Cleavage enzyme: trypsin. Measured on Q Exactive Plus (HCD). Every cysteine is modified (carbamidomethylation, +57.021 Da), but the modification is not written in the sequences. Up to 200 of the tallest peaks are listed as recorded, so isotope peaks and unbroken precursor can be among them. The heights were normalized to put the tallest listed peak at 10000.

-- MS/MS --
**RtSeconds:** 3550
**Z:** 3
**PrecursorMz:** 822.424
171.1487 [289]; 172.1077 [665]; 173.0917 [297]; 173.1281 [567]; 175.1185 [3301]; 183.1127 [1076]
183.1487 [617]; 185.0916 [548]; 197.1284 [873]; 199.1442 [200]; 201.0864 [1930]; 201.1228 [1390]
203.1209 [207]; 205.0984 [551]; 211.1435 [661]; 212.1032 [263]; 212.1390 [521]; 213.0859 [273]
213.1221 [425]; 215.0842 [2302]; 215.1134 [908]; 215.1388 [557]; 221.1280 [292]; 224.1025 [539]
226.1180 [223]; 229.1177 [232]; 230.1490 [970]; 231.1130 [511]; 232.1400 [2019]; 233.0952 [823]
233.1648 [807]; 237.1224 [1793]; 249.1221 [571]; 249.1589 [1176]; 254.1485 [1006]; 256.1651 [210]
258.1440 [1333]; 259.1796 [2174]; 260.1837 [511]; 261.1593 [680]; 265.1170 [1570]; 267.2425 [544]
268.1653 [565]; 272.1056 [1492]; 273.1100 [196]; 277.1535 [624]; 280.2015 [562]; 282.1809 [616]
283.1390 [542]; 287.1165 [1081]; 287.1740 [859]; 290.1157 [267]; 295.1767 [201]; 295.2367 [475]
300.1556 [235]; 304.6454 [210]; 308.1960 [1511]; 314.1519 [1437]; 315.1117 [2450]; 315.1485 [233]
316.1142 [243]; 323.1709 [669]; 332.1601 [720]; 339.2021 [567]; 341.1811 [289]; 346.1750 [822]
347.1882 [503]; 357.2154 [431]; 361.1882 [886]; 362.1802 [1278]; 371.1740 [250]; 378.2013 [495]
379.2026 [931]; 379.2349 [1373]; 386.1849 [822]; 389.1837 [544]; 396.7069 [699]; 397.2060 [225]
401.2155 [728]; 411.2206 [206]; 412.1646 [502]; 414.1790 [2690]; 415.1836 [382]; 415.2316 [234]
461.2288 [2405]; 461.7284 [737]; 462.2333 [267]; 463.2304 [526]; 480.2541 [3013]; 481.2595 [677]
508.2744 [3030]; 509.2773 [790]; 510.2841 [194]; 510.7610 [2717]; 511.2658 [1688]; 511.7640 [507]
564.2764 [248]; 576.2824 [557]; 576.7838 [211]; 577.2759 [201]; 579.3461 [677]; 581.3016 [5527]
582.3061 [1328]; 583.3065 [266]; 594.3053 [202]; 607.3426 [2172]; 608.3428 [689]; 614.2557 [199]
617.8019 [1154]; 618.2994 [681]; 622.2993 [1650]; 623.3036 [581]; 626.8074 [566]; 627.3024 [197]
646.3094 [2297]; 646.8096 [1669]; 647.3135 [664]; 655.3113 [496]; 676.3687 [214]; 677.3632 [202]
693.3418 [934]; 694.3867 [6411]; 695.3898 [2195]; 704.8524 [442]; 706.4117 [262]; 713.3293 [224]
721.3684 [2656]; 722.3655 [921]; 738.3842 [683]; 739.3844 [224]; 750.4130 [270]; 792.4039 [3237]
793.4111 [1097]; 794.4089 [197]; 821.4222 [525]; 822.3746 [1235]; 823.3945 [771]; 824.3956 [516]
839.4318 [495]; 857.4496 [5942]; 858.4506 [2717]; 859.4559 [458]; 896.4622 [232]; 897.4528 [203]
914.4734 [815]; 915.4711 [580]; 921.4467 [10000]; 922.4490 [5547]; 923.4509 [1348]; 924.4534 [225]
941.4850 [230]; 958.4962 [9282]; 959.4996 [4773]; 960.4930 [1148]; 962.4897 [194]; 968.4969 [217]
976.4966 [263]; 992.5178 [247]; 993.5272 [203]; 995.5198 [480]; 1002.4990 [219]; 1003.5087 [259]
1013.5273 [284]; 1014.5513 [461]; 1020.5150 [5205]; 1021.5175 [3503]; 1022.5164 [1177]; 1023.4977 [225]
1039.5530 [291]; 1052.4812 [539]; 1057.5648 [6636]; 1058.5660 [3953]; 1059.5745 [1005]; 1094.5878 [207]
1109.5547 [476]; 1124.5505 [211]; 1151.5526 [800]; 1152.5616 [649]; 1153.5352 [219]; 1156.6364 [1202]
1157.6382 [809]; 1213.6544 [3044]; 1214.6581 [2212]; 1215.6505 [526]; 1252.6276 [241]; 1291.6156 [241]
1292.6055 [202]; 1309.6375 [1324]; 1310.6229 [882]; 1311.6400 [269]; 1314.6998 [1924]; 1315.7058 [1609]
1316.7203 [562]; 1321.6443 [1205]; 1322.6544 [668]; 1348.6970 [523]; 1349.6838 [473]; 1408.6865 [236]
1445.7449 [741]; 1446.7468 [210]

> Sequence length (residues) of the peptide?
23 amino acid residues.

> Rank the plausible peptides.
VPGCPPIAEVMTGVVTYITTFGR (prob. 0.85); or PVGCPPIAEVMTGVVTYITTFGR (prob. 0.10)
The order of two neighbouring residues is in doubt.

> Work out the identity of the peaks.
171.1487	int(VV-CO)
173.0917	int(AE-CO)
173.1281	int(VT-CO)
175.1185	y1
183.1127	int(VT-H2O)
183.1487	int(PI-CO)
197.1284	b2
199.1442	int(VV)
201.0864	int(AE)
201.1228	int(VT)
205.0984	int(FG)
211.1435	int(PI)
215.0842	int(MT-H2O)
215.1134	y2-NH3
215.1388	int(IT)
221.1280	int(TF-CO)
229.1177	int(EV)
231.1130	int(TF-H2O)
232.1400	y2
233.0952	int(MT)
237.1224	int(TY-CO)
249.1221	int(TF)
249.1589	int(YI-CO)
254.1485	b3
256.1651	int(GVV)
258.1440	int(TGV)
265.1170	int(TY)
272.1056	int(MTG-H2O)
273.1100	int(MTG-H2O) M+1
277.1535	int(YI)
282.1809	int(PIA)
290.1157	int(MTG)
300.1556	int(AEV)
308.1960	int(PPI)
314.1519	int(VMT-H2O)
315.1117	int(PGC)
316.1142	int(PGC) M+1
332.1601	int(VMT)
357.2154	int(TGVV)
362.1802	y3-NH3
378.2013	int(TYI)
379.2349	int(PPIA)
386.1849	a4
389.1837	int(VMTG)
411.2206	int(PIAE)
412.1646	int(PGCP)
414.1790	b4
415.1836	b4 M+1
463.2304	y4-NH3
480.2541	y4
481.2595	y4 M+1
508.2744	int(PPIAE)
509.2773	int(PPIAE) M+1
510.2841	int(PPIAE) M+2
564.2764	y5-NH3
581.3016	y5
582.3061	y5 M+1
583.3065	y5 M+2
607.3426	int(PPIAEV)
608.3428	int(PPIAEV) M+1
622.2993	int(PGCPPI)
623.3036	int(PGCPPI) M+1
676.3687	y6-H2O
677.3632	y6-NH3
694.3867	y6
695.3898	y6 M+1
721.3684	b7
722.3655	b7 M+1
792.4039	b8
793.4111	b8 M+1
794.4089	b8 M+2
839.4318	y7-H2O
857.4496	y7
858.4506	y7 M+1
859.4559	y7 M+2
921.4467	b9
922.4490	b9 M+1
923.4509	b9 M+2
924.4534	b9 M+3
958.4962	y8
959.4996	y8 M+1
992.5178	a10
993.5272	a10 M+1
1002.4990	b10-H2O
1003.5087	b10-H2O M+1
1020.5150	b10
1021.5175	b10 M+1
1022.5164	b10 M+2
1039.5530	y9-H2O
1057.5648	y9
1058.5660	y9 M+1
1059.5745	y9 M+2
1151.5526	b11
1152.5616	b11 M+1
1156.6364	y10
1157.6382	y10 M+1
1213.6544	y11
1214.6581	y11 M+1
1291.6156	b13-H2O
1314.6998	y12
1315.7058	y12 M+1
1316.7203	y12 M+2
1408.6865	b14
1445.7449	y13
1446.7468	y13 M+1